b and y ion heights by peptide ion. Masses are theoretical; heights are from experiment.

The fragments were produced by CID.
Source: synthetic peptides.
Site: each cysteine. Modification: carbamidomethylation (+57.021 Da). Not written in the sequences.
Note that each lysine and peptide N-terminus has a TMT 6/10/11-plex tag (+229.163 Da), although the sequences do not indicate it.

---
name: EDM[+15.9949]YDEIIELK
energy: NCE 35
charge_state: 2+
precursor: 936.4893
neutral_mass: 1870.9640
masses: [359.213,376.276,422.789,474.240,487.310,489.360,618.402,621.275,626.355,699.873,731.486,757.386,784.339,844.570,899.365,973.613,1028.408,1088.640,1141.492,1251.703,1254.576,1383.619,1398.739,1496.703,1513.766]
heights: [0.13,0.89,0.02,0.47,0.10,0.40,0.35,0.10,0.06,0.12,0.33,0.19,0.17,0.36,1.00,0.55,0.22,0.18,0.19,0.13,0.14,0.27,0.21,0.25,0.10]
ann: ["b1","y1","y5²⁺","b2","y6²⁺","y2","y3","b3","y8²⁺","y9²⁺","y4","y10²⁺","b4","y5","b5","y6","b6","y7","b7","y8","b8","b9","y9","b10","y10"]

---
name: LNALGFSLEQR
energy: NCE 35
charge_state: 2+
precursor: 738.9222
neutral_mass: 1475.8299
masses: [303.178,343.254,432.220,457.297,510.777,528.334,545.304,632.336,641.418,698.440,779.405,836.426,845.508,932.540,949.510,1020.547,1045.624,1134.590,1174.667,1302.725]
heights: [0.57,0.23,0.03,0.36,0.02,0.48,0.05,0.18,0.51,0.35,0.12,0.67,0.34,0.36,0.39,0.30,0.21,0.75,1.00,0.20]
ann: ["y2","b1","y3","b2","y9²⁺","b3","y4","y5","b4","b5","y6","y7","b6","b7","y8","y9","b8","y10","b9","b10"]

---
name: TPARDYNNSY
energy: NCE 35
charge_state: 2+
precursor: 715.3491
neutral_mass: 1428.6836
masses: [269.113,331.218,383.156,385.722,467.253,497.199,499.308,524.275,550.244,581.296,624.812,655.409,660.262,770.436,931.390,933.499,1002.428,1047.542,1099.480,1161.585]
heights: [0.02,0.27,0.01,0.34,0.02,0.01,0.08,0.12,0.02,0.32,0.49,0.03,0.06,0.26,0.02,0.03,0.03,0.05,1.00,0.03]
ann: ["y2","b1","y3","b5²⁺","b6²⁺","y4","b3","b7²⁺","y9²⁺","b8²⁺","b9²⁺","b4","y5","b5","y7","b6","y8","b7","y9","b8"]

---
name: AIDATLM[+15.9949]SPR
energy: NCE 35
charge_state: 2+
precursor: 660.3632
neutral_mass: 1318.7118
masses: [301.207,529.318,791.408,906.435]
heights: [0.11,1.00,0.67,0.11]
ann: ["b1","b3","y7","y8"]

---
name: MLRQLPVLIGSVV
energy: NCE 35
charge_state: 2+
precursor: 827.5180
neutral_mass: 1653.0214
masses: [361.211,474.295,484.799,534.333,587.376,590.874,630.396,647.416,675.928,719.444,758.454,768.979,783.497,871.539,1067.660,1180.744,1293.825,1350.849,1437.881]
heights: [0.02,0.05,0.05,0.21,0.03,0.87,0.03,1.00,0.73,0.98,0.05,0.73,0.13,0.27,0.21,0.32,0.19,0.05,0.03]
ann: ["b1","b2","b6²⁺","b7²⁺","y6","y11²⁺","b3","y12²⁺","b10²⁺","b11²⁺","b4","b12²⁺","y8","b5","b7","y11","y12","b10","b11"]

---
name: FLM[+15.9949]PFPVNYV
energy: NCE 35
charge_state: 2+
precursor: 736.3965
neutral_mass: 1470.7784
masses: [281.150,395.193,490.323,591.314,637.358,835.435,881.479,982.470,1077.600,1191.643]
heights: [0.06,0.13,0.10,0.71,0.42,0.29,1.00,0.06,0.35,0.16]
ann: ["y2","y3","b2","y5","b3","y7","b5","y8","b7","b8"]

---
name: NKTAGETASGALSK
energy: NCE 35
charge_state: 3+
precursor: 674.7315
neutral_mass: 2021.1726
masses: [344.213,351.239,376.276,401.763,431.763,437.282,463.308,465.792,530.314,546.809,575.319,576.392,580.837,610.838,616.356,647.429,659.872,661.362,688.383,701.471,704.450,723.901,780.443,791.482,802.519,823.959,839.991,862.520,873.556,930.577,963.567,1059.620,1092.610,1149.631,1220.668,1231.705,1321.716]
heights: [0.02,0.02,0.21,0.11,0.02,0.15,0.54,0.05,0.56,0.04,0.03,0.47,0.41,0.05,0.78,0.23,0.71,0.18,0.47,0.06,0.38,1.00,0.59,0.48,0.02,0.21,0.10,0.14,0.03,0.02,0.15,0.05,0.01,0.07,0.02,0.02,0.01]
ann: ["b1","b2²⁺","y1","b3²⁺","y7²⁺","b4²⁺","y2","b5²⁺","b6²⁺","y9²⁺","y10²⁺","y3","b7²⁺","y11²⁺","b8²⁺","y4","b9²⁺","y12²⁺","b10²⁺","b2","y5","b11²⁺","b12²⁺","y6","b3","b13²⁺","y13²⁺","y7","b4","b5","y8","b6","y9","y10","y11","b8","y12"]